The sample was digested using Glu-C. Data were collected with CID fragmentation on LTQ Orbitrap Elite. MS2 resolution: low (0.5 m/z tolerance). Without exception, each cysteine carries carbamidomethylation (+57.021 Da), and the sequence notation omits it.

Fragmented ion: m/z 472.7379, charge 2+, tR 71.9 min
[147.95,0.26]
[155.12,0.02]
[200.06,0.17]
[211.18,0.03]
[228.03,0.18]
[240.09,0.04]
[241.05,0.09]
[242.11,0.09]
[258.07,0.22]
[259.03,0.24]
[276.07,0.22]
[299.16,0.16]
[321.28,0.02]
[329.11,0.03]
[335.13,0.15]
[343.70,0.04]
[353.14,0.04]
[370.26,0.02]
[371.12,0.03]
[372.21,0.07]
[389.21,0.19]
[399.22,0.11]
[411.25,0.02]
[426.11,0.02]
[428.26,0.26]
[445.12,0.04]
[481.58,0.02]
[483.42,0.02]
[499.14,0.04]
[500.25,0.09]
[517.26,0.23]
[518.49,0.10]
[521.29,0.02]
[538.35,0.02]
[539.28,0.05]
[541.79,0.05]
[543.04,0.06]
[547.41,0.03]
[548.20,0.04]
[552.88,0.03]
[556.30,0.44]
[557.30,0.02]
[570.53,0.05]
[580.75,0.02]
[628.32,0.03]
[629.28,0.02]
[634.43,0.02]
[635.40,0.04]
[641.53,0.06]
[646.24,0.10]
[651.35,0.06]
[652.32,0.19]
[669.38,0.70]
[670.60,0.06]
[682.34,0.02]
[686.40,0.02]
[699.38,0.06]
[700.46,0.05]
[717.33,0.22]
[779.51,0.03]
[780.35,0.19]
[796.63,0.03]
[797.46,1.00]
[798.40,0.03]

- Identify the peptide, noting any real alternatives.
  NLAEQLQE
Estimated probability: 0.99
Lower-ranked matches: none

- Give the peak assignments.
  y1 +E	147.95
y2 +Q	276.07
y3 +L	389.21
y4 +Q	517.26
y5 +E	646.24
y6 +A	717.33
b2 +NL	228.03
b3 +A	299.16
b4 +E	428.26
b5 +Q	556.30
b6 +L	669.38
b7 +Q	797.46
y2-H2O	258.07
y2-NH3	259.03
y3-H2O	371.12
y3-NH3	372.21
y4-NH3	500.25
y5-H2O	628.32
y6-H2O	699.38
b2-NH3	211.18
b4-NH3	411.25
b5-NH3	539.28
b6-H2O	651.35
b6-NH3	652.32
b7-NH3	780.35
a2	200.06
b5 13C	557.30
b7 13C	798.40

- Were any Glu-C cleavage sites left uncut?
  Yes, 1; the enzyme did not cut after E4.

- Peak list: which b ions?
  b2, b3, b4, b5, b6 and b7.